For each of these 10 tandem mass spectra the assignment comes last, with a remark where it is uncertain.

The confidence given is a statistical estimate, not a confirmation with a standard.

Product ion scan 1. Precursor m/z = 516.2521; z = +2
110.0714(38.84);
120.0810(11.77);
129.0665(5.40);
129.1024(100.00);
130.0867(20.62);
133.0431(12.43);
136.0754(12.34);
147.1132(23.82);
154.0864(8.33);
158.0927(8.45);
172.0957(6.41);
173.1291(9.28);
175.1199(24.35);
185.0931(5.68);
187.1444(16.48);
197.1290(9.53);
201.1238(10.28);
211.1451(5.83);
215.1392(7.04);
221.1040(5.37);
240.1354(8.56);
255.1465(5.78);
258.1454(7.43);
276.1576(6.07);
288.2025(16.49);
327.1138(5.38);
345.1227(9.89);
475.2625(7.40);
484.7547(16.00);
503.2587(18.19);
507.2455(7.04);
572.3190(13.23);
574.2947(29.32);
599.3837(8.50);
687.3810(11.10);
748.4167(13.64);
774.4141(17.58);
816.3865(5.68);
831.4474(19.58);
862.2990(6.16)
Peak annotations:
133.0431,a1
158.0927,y1-NH3
175.1199,y1
255.1465,y2-NH3
327.1138,b3-H2O
345.1227,b3
503.2587,y5
507.2455,prec-H2O²⁺
574.2947,y6
687.3810,y7
774.4141,y8
Possible identities:
1. C(cam)PSLAGSSPR | very strong
Mass error: +3.0 ppm
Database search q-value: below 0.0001
Precursor neutral mass: 1030.490 Da
Order not shown by the fragments: C1-P2, G6-P9

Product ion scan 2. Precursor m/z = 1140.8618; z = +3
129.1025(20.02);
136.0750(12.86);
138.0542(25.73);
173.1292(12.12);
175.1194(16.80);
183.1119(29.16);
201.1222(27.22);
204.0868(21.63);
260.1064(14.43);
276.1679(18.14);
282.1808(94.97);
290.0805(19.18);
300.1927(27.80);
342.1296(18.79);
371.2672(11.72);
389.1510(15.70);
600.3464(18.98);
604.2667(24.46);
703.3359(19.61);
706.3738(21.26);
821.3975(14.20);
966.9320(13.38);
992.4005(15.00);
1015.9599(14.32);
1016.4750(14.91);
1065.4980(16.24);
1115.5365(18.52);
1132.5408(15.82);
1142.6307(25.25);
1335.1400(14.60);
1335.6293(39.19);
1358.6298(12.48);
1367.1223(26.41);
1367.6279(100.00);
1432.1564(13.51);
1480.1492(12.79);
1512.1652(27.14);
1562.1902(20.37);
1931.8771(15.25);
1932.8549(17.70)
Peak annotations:
136.0750,imm(Y)
173.1292,a2
175.1194,y1
183.1119,b2-H2O
201.1222,b2
276.1679,y2
282.1808,b3-H2O
300.1927,b3
342.1296,int. PED
389.1510,int. VC(cam)E
706.3738,y6
821.3975,y7
1015.9599,y18²⁺
1065.4980,y19²⁺
1358.6298,y24-NH3²⁺
1367.1223,y24²⁺
1931.8771,y17
Possible identities:
1. VTVVC(cam)EPEDYVVVSTEM(ox)QSSESKDTSLETR | strong
Mass error: +1.2 ppm
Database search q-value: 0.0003
Precursor neutral mass: 3419.564 Da
Order not shown by the fragments: V1-T2, V4-E6, P7-V11, S14-K23, T25-E28

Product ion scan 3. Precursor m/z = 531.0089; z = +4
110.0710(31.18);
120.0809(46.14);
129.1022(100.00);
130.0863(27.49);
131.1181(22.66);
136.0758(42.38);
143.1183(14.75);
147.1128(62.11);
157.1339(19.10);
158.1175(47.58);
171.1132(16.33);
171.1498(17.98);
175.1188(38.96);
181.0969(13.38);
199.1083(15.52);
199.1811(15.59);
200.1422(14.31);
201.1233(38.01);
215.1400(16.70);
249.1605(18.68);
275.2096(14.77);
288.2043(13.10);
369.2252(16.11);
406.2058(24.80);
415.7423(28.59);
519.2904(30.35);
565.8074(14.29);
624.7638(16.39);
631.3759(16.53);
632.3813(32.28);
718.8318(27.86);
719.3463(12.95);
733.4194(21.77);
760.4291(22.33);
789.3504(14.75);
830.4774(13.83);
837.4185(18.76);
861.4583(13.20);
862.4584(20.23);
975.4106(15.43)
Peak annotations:
129.1022,y1-H2O
130.0863,y1-NH3
147.1128,y1
275.2096,y2
624.7638,b10²⁺
631.3759,y5
760.4291,y6
Possible identities:
1. LC(cam)M(ox)VRPC(cam)EADLEENIKK | strong
Mass error: +0.0 ppm
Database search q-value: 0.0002
Precursor neutral mass: 2120.006 Da
Order not shown by the fragments: L1-D10, E13-I15

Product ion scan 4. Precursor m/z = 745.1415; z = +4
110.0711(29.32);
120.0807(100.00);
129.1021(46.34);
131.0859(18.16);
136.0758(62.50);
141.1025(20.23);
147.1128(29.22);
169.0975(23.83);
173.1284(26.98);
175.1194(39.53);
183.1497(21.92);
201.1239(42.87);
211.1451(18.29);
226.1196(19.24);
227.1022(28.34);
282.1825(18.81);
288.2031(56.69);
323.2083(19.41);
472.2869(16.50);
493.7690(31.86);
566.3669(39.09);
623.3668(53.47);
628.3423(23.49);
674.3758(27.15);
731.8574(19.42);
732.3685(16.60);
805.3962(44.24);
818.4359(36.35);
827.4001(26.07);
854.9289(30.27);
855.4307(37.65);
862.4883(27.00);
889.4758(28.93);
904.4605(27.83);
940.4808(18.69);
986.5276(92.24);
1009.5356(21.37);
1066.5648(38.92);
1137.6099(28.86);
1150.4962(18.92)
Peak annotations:
110.0711,imm(H)
120.0807,imm(F)
136.0758,imm(Y)
141.1025,int. PA-CO
169.0975,int. PA
173.1284,a2
175.1194,y1
183.1497,int. IP-CO
201.1239,b2
211.1451,int. IP
226.1196,int. PAG
282.1825,int. AIP
288.2031,y2
493.7690,y10²⁺
731.8574,b13²⁺
805.3962,b14²⁺
818.4359,y8
854.9289,b15²⁺
855.4307,b15²⁺ M+1
889.4758,y9
904.4605,b16²⁺
986.5276,y10
Possible identities:
1. VTGLFTKPM(ox)HGYNFVVAIPAGASSIDIR | strong
Mass error: -5.5 ppm
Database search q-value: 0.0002
Precursor neutral mass: 2976.537 Da
Order not shown by the fragments: V1-T2, G3-N13, A17-I18, G21-D26

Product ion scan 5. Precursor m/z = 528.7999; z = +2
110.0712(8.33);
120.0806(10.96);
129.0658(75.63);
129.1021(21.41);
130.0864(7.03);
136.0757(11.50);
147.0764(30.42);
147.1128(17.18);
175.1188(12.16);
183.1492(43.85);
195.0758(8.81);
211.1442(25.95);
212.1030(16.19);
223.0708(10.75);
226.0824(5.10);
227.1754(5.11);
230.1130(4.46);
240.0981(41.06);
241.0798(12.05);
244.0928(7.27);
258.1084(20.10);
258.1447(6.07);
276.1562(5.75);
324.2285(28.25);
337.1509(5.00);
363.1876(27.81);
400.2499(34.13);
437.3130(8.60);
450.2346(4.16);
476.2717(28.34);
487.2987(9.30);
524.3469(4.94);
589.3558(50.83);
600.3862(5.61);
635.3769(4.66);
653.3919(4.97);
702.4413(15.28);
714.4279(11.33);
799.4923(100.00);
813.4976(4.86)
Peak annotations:
129.1021,y1-H2O
130.0864,y1-NH3
147.1128,y1
183.1492,int. PI-CO
211.1442,int. PI
227.1754,int. IL
230.1130,a2
240.0981,b2-H2O
241.0798,b2-NH3
258.1084,b2
258.1447,y2-H2O
276.1562,y2
324.2285,int. PIL
337.1509,b3-H2O
363.1876,y3
400.2499,y7²⁺
437.3130,int. PILL
450.2346,b4-H2O
476.2717,y4
524.3469,int. PILLS
589.3558,y5
653.3919,int. PILLSE
702.4413,y6
799.4923,y7
Possible identities:
1. EQPILLSEK | very strong
Mass error: -1.0 ppm
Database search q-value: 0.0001
Precursor neutral mass: 1055.585 Da
Order not shown by the fragments: E1-Q2

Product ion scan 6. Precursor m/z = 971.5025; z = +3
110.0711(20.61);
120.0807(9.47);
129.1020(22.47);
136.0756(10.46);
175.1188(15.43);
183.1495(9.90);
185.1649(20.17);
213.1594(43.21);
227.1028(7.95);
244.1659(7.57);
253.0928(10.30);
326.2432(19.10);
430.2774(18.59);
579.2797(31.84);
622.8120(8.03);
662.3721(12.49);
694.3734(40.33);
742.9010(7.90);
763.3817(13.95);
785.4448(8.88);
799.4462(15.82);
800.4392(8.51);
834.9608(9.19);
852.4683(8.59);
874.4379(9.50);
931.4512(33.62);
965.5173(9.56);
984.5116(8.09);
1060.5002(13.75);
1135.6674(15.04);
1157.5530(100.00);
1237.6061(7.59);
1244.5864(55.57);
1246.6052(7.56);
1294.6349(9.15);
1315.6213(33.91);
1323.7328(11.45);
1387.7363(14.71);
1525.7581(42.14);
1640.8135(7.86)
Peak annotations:
110.0711,imm(H)
175.1188,y1
185.1649,a2
213.1594,b2
227.1028,int. PE
253.0928,int. HD
326.2432,b3
430.2774,y4
579.2797,y12²⁺
694.3734,b12²⁺
742.9010,b13²⁺
763.3817,y16²⁺
799.4462,b14²⁺
834.9608,b15²⁺
852.4683,b7
874.4379,y9
931.4512,y10
1060.5002,y11
1157.5530,y12
1244.5864,y13
1315.6213,y14
1323.7328,b12-CH4SO
1387.7363,b12
1525.7581,y16
Possible identities:
1. VLILEHM(ox)IGIHDPLASPEGGSGQDAALR | very strong
Mass error: -0.2 ppm
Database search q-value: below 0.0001
Precursor neutral mass: 2911.486 Da
Order not shown by the fragments: V1-L2, L4-M7, I8-D12, G20-D24, A25-L27

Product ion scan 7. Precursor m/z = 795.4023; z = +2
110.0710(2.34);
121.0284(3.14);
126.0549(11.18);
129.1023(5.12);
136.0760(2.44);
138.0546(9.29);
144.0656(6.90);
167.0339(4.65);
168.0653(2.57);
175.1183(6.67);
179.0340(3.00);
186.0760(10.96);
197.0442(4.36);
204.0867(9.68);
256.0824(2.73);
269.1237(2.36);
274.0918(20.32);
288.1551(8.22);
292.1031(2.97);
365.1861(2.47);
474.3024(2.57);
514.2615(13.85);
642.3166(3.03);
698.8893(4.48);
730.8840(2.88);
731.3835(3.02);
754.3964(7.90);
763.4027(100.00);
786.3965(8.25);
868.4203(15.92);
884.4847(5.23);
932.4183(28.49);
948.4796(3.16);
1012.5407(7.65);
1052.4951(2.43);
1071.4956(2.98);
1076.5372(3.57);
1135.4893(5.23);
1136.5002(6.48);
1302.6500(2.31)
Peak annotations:
175.1183,y1
269.1237,b2-NH3
474.3024,y4
514.2615,b4
642.3166,b5
730.8840,y12²⁺
731.3835,y12²⁺ M+1
763.4027,prec-CH4SO²⁺
786.3965,prec-H2O²⁺
884.4847,y8-CH4SO
948.4796,y8
1012.5407,y9-CH4SO
1052.4951,b9-CH4SO
1076.5372,y9
Possible identities:
1. ERLDQPM(ox)TEIVSR | strong
Mass error: +1.3 ppm
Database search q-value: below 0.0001
Precursor neutral mass: 1588.790 Da
Order not shown by the fragments: R2-D4, P6-E9, I10-S12

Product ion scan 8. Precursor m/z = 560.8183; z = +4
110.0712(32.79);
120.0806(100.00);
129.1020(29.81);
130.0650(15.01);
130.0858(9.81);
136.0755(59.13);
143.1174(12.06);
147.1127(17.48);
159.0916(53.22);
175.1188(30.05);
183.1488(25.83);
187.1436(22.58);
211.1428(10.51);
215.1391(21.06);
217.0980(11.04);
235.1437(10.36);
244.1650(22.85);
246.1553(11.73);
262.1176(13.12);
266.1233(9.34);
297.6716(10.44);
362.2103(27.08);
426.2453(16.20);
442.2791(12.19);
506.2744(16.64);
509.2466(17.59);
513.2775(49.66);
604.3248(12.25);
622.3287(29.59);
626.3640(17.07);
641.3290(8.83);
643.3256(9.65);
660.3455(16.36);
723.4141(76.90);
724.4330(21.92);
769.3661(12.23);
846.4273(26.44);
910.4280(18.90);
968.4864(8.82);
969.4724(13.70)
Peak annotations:
110.0712,imm(H)
136.0755,imm(Y)
175.1188,y1
187.1436,a2
215.1391,b2
362.2103,y7²⁺
426.2453,y4
513.2775,y5
626.3640,y6
723.4141,y7
Possible identities:
1. ITYVVHPGPGLAAGALPLSGPPR | strong
Mass error: -1.6 ppm
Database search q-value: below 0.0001
Precursor neutral mass: 2239.244 Da
Order not shown by the fragments: I1-T2, Y3-L16, G20-P22

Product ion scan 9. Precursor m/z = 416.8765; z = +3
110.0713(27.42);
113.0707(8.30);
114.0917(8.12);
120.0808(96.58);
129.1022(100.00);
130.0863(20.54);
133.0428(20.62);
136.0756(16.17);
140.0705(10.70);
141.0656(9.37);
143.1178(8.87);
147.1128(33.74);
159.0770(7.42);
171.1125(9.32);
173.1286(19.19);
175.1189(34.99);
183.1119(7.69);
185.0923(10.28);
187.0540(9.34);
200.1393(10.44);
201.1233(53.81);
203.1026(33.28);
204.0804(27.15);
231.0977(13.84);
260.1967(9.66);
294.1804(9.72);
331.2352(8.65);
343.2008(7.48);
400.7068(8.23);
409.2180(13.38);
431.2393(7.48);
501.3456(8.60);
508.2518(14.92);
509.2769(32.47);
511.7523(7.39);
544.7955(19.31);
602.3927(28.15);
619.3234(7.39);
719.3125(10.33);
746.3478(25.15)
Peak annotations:
129.1022,y1-H2O
130.0863,y1-NH3
133.0428,imm(C(cam))
147.1128,y1
746.3478,b6
Possible identities:
1. LIEEC(cam)TDLQK | weak
2. KM(ox)QREHEFK | very weak
Precursor neutral mass: 1247.608 Da

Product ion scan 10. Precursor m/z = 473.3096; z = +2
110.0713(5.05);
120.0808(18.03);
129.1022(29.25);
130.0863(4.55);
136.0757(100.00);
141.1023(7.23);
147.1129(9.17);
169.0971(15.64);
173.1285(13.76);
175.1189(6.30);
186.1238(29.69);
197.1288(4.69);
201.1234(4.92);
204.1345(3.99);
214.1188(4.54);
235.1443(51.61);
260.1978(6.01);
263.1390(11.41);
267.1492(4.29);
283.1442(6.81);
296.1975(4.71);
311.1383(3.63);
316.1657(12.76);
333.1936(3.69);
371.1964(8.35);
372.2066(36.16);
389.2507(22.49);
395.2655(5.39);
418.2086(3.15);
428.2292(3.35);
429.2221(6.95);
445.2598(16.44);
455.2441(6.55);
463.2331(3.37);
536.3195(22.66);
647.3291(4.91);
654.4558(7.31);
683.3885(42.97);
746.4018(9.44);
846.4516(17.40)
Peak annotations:
129.1022,y1-H2O
130.0863,y1-NH3
136.0757,imm(Y)
147.1129,y1
260.1978,y2
296.1975,int. PVV
395.2655,int. PVVV
654.4558,y6
Possible identities:
1. KYPVVVIK | strong
Mass error: -1.3 ppm
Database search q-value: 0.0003
Precursor neutral mass: 944.605 Da
Order not shown by the fragments: K1-Y2, P3-V6

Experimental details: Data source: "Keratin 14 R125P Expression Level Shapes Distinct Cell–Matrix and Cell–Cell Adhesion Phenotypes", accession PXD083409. Species sampled: Homo sapiens. The study asks how the expression level of the dominant keratin 14 R125P mutation, which causes epidermolysis bullosa simplex, reshapes the adhesome and matrisome. Integrin adhesion complexes were isolated from isogenic human keratinocyte lines expressing defined ratios of wild-type and mutant K14 and quantified by label-free spectral-count proteomics. Experimental condition: material: integrin adhesion complexes from keratinocytes; time: 72 h culture; extract: DTBP-crosslinked integrin adhesion complex isolation, in-gel trypsin digestion. Digestion enzyme: trypsin. Instrument | Q Exactive HF.